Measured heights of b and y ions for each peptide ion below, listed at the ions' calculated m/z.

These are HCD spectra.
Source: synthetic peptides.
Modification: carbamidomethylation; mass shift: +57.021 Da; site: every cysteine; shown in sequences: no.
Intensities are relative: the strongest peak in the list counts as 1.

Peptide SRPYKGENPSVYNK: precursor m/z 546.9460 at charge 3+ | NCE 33
  131.0815/0.28 = y2++
  147.1128/1.00 = y1
  244.1404/0.20 = b2
  261.1557/0.44 = y2
  354.1898/0.48 = y6++
  409.7114/0.41 = b7++
  424.2191/0.29 = y3
  466.7329/0.31 = b8++
  558.7753/0.35 = b10++
  608.3094/0.34 = b11++
  610.3195/0.24 = y5
  689.8411/0.28 = b12++
  707.3723/0.78 = y6
  818.4155/0.26 = b7

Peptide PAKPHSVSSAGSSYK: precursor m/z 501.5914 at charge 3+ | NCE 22
  147.1128/0.09 = y1
  169.0972/0.12 = b2
  266.1555/0.26 = b5++
  297.1921/0.04 = b3
  309.6715/0.27 = b6++
  310.1761/0.14 = y2
  359.2057/1.00 = b7++
  402.7218/0.26 = b8++
  446.2378/0.17 = b9++
  481.7563/0.22 = b10++
  486.7353/0.05 = y10++
  510.2671/0.10 = b11++
  531.3038/0.14 = b5
  541.2617/0.13 = y5
  603.7911/0.20 = y12++
  612.2988/0.13 = y6
  667.8386/0.31 = y13++
  678.8307/0.13 = b14++
  699.3308/0.21 = y7
  703.3572/0.36 = y14++
  786.3629/0.72 = y8
  885.4312/0.13 = y9
  972.4633/0.11 = y10

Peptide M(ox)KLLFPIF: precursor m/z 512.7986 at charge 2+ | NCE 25
  166.0863/0.37 = y1
  276.1376/0.03 = b2
  279.1703/0.07 = y2
  325.1907/0.03 = b5++
  373.7171/1.00 = b6++
  376.2231/0.30 = y3
  389.2217/0.04 = b3
  430.2592/0.09 = b7++
  502.3058/0.15 = b4
  523.2915/0.16 = y4
  649.3742/0.65 = b5
  746.4269/0.09 = b6
  749.4596/0.01 = y6
  859.5110/0.37 = b7
  877.5546/0.01 = y7

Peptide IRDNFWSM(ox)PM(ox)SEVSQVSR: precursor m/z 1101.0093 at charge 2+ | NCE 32
  175.1190/0.65 = y1
  262.1510/0.14 = y2
  270.1924/0.24 = b2
  361.2194/0.18 = y3
  385.2194/0.88 = b3
  499.2623/0.17 = b4
  576.3100/0.24 = y5
  675.3784/0.52 = y6
  804.4210/1.00 = y7
  832.4100/0.22 = b6
  891.4531/0.75 = y8
  919.4421/0.27 = b7
  1066.4774/0.44 = b8
  1135.5413/0.56 = y10

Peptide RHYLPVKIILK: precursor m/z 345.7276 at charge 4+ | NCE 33
  147.1128/0.59 = y1
  147.5873/0.12 = b2++
  229.1190/0.23 = b3++
  260.1969/0.50 = y2
  285.6610/0.23 = b4++
  294.1673/0.77 = b2
  334.1874/0.07 = b5++
  373.2809/0.29 = y3
  405.7942/0.10 = y7++
  457.2306/0.85 = b3
  486.3650/0.12 = y4
  504.3111/0.03 = b8++
  570.3147/1.00 = b4
  614.4600/0.15 = y5
  667.3674/0.03 = b5
  713.5284/0.08 = y6
  766.4359/0.18 = b6
  894.5308/0.03 = b7

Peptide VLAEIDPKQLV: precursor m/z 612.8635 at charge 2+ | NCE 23
  118.0863/0.09 = y1
  213.1598/0.72 = b2
  231.1703/0.16 = y2
  284.1969/0.23 = b3
  359.2289/0.02 = y3
  406.7475/0.03 = y7++
  413.2395/0.35 = b4
  471.2687/0.01 = y8++
  487.3239/0.03 = y4
  497.7820/0.17 = b9++
  506.7873/0.12 = y9++
  526.3235/0.19 = b5
  554.3240/0.21 = b10++
  563.3293/0.06 = y10++
  584.3766/0.65 = y5
  641.3505/0.25 = b6
  699.4036/0.43 = y6
  738.4033/0.01 = b7
  812.4876/0.37 = y7
  866.4982/0.11 = b8
  941.5302/0.31 = y8
  994.5568/0.44 = b9
  1012.5673/1.00 = y9
  1107.6409/0.18 = b10
  1125.6514/0.06 = y10

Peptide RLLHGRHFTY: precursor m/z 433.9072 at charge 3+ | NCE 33
  182.0812/0.51 = y1
  260.6714/0.08 = b4++
  270.1924/0.07 = b2
  283.1288/0.22 = y2
  284.1317/0.02 = y4++
  367.2326/0.41 = b6++
  383.2765/0.36 = b3
  435.7621/1.00 = b7++
  459.2225/0.05 = y7++
  509.2963/0.31 = b8++
  520.3354/0.05 = b4
  559.8201/0.10 = b9++
  567.2562/0.02 = y4
  577.3569/0.03 = b5
  723.3573/0.12 = y5
  733.4580/0.15 = b6
  780.3787/0.22 = y6
  917.4377/0.02 = y7

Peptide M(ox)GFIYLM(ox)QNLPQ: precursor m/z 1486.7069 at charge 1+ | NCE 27
  147.0764/0.01 = y1
  205.0641/0.01 = b2
  244.1292/0.11 = y2
  352.1326/0.05 = b3
  357.2133/0.02 = y3
  465.2166/0.06 = b4
  471.2562/0.01 = y4
  628.2800/0.12 = b5
  741.3640/0.17 = b6
  746.3502/0.09 = y6
  859.4342/0.06 = y7
  888.3994/0.15 = b7
  1016.4580/0.13 = b8
  1022.4976/0.05 = y8
  1130.5009/0.36 = b9
  1135.5817/0.02 = y9
  1243.5850/1.00 = b10
  1340.6377/0.03 = b11

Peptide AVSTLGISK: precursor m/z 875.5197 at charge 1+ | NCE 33
  147.1128/0.10 = y1
  171.1128/0.27 = b2
  234.1448/0.55 = y2
  258.1448/0.17 = b3
  347.2289/0.27 = y3
  359.1925/0.45 = b4
  404.2504/1.00 = y4
  472.2766/0.21 = b5
  517.3344/0.47 = y5
  529.2980/0.44 = b6
  618.3821/0.25 = y6
  642.3821/0.12 = b7
  705.4141/0.42 = y7
  729.4141/0.04 = b8
  804.4825/0.04 = y8

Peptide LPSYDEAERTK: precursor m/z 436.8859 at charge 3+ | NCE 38
  147.1128/0.69 = y1
  211.1441/0.16 = b2
  248.1605/0.30 = y2
  302.6743/0.10 = y5++
  367.1956/0.09 = y6++
  404.2616/0.33 = y3
  424.7090/0.14 = y7++
  506.2407/0.20 = y8++
  533.3042/0.42 = y4
  549.7567/0.26 = y9++
  576.2664/0.04 = b5
  598.2831/0.11 = y10++
  604.3413/0.69 = y5
  733.3839/0.67 = y6
  848.4108/1.00 = y7
  1011.4742/0.30 = y8
  1098.5062/0.51 = y9